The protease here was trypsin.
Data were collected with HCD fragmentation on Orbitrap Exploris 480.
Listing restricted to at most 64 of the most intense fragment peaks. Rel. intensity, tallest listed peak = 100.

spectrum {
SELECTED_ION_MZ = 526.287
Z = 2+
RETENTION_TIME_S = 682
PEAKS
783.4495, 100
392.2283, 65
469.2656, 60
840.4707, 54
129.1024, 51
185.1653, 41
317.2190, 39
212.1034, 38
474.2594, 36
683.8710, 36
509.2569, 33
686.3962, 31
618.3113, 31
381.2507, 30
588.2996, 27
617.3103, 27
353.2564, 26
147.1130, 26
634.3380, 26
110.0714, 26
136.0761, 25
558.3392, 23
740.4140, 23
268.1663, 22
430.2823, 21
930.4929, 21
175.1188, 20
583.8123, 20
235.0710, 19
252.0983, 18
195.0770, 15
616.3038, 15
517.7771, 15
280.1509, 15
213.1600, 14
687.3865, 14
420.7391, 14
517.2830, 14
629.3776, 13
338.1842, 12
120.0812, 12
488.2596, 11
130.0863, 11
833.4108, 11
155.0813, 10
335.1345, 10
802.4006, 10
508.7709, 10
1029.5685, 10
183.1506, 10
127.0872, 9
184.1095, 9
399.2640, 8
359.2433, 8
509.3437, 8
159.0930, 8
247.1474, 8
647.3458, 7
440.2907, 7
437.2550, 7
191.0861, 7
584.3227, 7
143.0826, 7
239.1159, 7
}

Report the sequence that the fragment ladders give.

Since the precursor at m/z 526.287 has charge 2+, its neutral mass is 1050.559 Da.

The y-ion series, read from the C-terminus, with a start of 19.018 (water plus a proton):
y1 175.1188: +156.1010 = R
y3 359.2433: +184.1245 = possibly A + L/I (order not shown)
y4 430.2823: +71.0390 = A
y5 558.3392: +128.0569 = Q
y6 629.3776: +71.0384 = A
y7 686.3962: +57.0186 = G
y8 783.4495: +97.0533 = P
y9 840.4707: +57.0212 = G
From the final y ion to the whole peptide (MH+): 211.10 = possibly N + P (order not shown)

Partial sequence: <211.10>GPGAQA<184.1245>R.

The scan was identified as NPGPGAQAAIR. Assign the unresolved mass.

211.10 = NP (calculated 211.096)
184.1245 = AI (calculated 184.121)
Calculated mass 1050.557 Da; observed 1050.559 Da.

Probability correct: 99%
Annotated peaks: [(175.12, "y1+"), (184.11, "a2+"), (195.08, "b2-NH3+"), (212.10, "b2+"), (252.10, "b3-NH3+"), (359.24, "y3+"), (392.23, "y8++"), (420.74, "y9++"), (430.28, "y4+"), (469.27, "y10++"), (517.28, "prec-H2O++"), (517.78, "prec-NH3++"), (558.34, "y5+"), (629.38, "y6+"), (686.40, "y7+"), (783.45, "y8+"), (840.47, "y9+")]